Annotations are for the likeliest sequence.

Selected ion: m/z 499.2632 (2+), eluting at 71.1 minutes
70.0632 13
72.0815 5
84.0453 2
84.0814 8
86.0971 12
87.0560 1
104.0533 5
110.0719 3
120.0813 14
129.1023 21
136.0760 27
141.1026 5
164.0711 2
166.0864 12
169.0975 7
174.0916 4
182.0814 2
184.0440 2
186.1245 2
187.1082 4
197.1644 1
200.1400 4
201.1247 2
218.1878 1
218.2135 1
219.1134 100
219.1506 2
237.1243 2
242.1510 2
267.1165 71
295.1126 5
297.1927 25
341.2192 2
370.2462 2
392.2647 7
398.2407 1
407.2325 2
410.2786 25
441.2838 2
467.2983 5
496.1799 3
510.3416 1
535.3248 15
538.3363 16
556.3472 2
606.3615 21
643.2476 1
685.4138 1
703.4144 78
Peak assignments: 166.0864: y1, 237.1243: y2, 407.2325: y4, 535.3248: y5, 606.3615: y6, 703.4144: y7, 295.1126: b2, 219.1134: y2-H2O, 267.1165: a2, 141.1026: int. PA-CO, 169.0975: int. PA, 200.1400: int. AK, 242.1510: int. IGA, 297.1927: int. PAK, 370.2462: int. AKIG, 410.2786: int. PAKI, 467.2983: int. PAKIG, 538.3363: int. PAKIGA, 84.0814: imm(K-NH3), 86.0971: imm(L/I), 104.0533: imm(M), 120.0813: imm(F), 136.0760: imm(Y)
Best candidate: YMPAKIGAF, probability 99%
Monoisotopic mass: 996.5103 Da
Bonds covered: 6 of 8
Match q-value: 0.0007
From protein: Serine palmitoyltransferase 2 (SPTLC2, O15270)
Protein positions: 474-482
Species: Homo sapiens
Residues the ladder does not order: Y1-M2, I6-G7

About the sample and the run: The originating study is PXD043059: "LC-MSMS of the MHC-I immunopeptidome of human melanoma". Material from Homo sapiens was analysed. Recorded for this sample: extract: MHC class I immunoprecipitated peptides. The experiment did not involve protease digestion of the sample. These spectra were measured on orbitrap.